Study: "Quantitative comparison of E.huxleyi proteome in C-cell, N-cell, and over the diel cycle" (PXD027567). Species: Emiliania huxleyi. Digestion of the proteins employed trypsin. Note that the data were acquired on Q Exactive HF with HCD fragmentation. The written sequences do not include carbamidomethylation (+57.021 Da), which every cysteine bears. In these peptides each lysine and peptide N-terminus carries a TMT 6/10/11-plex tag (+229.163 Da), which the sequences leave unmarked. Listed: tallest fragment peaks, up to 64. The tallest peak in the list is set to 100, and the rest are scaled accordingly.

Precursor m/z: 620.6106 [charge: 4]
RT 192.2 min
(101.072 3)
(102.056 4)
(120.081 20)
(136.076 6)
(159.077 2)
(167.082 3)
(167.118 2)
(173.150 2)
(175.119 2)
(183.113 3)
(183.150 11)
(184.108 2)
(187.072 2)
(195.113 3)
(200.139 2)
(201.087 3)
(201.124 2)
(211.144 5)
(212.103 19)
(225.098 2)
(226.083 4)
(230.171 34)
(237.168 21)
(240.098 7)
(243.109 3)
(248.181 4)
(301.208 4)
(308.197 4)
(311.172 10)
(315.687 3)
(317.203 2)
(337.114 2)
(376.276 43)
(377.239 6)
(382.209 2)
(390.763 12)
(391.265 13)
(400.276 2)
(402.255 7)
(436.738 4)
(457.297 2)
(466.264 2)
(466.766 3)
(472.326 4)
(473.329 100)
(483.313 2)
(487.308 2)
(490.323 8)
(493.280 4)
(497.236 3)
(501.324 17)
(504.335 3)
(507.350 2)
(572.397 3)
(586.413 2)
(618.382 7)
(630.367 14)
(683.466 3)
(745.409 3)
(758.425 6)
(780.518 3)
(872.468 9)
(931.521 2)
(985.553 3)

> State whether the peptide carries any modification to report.
No, nothing to report.

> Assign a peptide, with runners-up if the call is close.
ATVEQNIILPNVADAEVPK [0.99]

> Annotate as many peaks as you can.
- 473.329: y2+
- 376.276: y1+
- 230.171: intact tag
- 237.168: y2++
- 212.103: internal-PN
- 501.324: b3+
- 630.367: b4+
- 183.150: internal-LP-CO
- 311.172: internal-PNV
- 872.468: b6+
- 402.255: b2+
- 758.425: b5+
- 211.144: internal-LP
- 301.208: b1+
- 102.056: imm E
- 243.109: internal-QN
- 101.072: imm Q
- 572.397: y3+
- 497.236: internal-PNVAD
- 985.553: b7+
- 201.087: internal-AE
- 183.113: internal-TV-H2O
- 187.072: internal-AD
- 483.313: b3-H2O+
- 382.209: internal-PNVA
- 201.124: internal-TV
- 184.108: internal-PN-CO
- 159.077: internal-AD-CO
Likely interfering peptide: FLQQQGFPPLPK/3 at m/z 620.04, with b2+ 490.323, y3+ 586.413, b3+ 618.382, y4+ 683.466, y5+ 780.518, b6+ 931.521